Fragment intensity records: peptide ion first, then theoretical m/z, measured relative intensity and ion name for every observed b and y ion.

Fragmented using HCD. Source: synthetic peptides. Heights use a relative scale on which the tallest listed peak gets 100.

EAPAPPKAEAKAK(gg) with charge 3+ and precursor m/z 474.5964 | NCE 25
956.5524 (2) = y8
731.4046 (1) = y6
660.3675 (1) = y5
611.3511 (36) = y11++
562.8248 (15) = y10++
531.3250 (2) = y4
527.3062 (100) = y9++
478.7798 (8) = y8++
460.2878 (1) = y3
201.0870 (5) = b2

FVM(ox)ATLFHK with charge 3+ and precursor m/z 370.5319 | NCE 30
863.4444 (8) = y7
716.4090 (50) = y6
645.3719 (33) = y5
566.2643 (6) = b5
544.3242 (35) = y4
481.7600 (7) = y8++
465.2166 (5) = b4
432.2258 (29) = y7++
431.2401 (71) = y3
394.1795 (32) = b3
358.7081 (6) = y6++
284.1717 (100) = y2
247.1441 (20) = b2
216.1237 (9) = y3++
147.1128 (43) = y1

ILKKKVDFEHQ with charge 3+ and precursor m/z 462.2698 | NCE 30
1101.6666 (2) = b9
1030.5316 (10) = y8
902.4366 (19) = y7
774.3417 (11) = y6
675.2733 (17) = y5
636.3589 (84) = y10++
619.8664 (45) = b10++
611.4603 (2) = b5
579.8170 (100) = y9++
560.2463 (19) = y4
551.3370 (10) = b9++
515.7695 (28) = y8++
483.3653 (2) = b4
451.7220 (7) = y7++
413.2815 (14) = b7++
413.1779 (5) = y3
387.6745 (1) = y6++
355.7680 (6) = b6++
306.2338 (3) = b5++
284.1353 (19) = y2
242.1863 (12) = b4++
227.1754 (18) = b2
147.0764 (30) = y1